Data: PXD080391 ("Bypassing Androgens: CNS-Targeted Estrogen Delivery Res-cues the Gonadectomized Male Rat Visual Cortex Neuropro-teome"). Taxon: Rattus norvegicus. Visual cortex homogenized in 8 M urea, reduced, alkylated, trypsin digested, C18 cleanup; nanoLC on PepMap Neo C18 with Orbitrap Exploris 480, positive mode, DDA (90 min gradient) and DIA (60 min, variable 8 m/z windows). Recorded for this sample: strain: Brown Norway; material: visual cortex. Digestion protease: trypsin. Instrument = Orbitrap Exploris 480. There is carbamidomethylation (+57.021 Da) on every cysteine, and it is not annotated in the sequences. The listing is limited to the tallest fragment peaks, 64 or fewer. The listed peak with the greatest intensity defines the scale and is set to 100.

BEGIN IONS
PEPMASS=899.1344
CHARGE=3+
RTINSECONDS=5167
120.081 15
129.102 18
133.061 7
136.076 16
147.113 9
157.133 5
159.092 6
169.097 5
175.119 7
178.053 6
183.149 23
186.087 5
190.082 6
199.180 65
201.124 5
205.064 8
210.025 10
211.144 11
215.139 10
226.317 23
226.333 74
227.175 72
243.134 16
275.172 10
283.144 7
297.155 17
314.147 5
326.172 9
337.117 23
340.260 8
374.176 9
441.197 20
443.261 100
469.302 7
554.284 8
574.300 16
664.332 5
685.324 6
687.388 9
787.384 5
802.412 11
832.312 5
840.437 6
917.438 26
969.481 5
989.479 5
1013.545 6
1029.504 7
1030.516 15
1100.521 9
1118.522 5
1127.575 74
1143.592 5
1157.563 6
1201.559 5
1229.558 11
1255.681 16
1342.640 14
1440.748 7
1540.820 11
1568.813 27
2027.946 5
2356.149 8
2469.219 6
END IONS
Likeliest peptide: LLIEMEQRLEQGQPIDDLMPAQK (0.99)
PTMs: none
Explained intensity: 68%
Cleavages seen: 15 of 22
Source protein: Creatine kinase B-type (Ckb, P07335)
Observed mass: 2694.381 Da
Order not fixed by the main ion series: M5-R8, L9-E10, Q11-G12, P20-A21
Assigned peaks: y1-H2O (129.102) | y1 (147.113) | PA internal (169.097) | PI-CO internal (183.149) | QG internal (186.087) | a2 (199.180) | PI internal (211.144) | IE-CO internal (215.139) | b2 (227.175) | IE internal (243.134) | y2 (275.172) | PAQ internal (297.155) | QGQ internal (314.147) | PID internal (326.172) | b3 (340.260) | IEM internal (374.176) | PIDD internal (441.197) | y4 (443.261) | b4 (469.302) | PIDDL internal (554.284) | y5 (574.300) | PIDDLM internal (685.324) | y6 (687.388) | y7 (802.412) | y8 (917.438) | b8 (1013.545) | y9 (1030.516) | y10 (1127.575) | b10 (1255.681) | b12 (1440.748) | a13 (1540.820) | b13 (1568.813) | y20 (2356.149) | y21 (2469.219)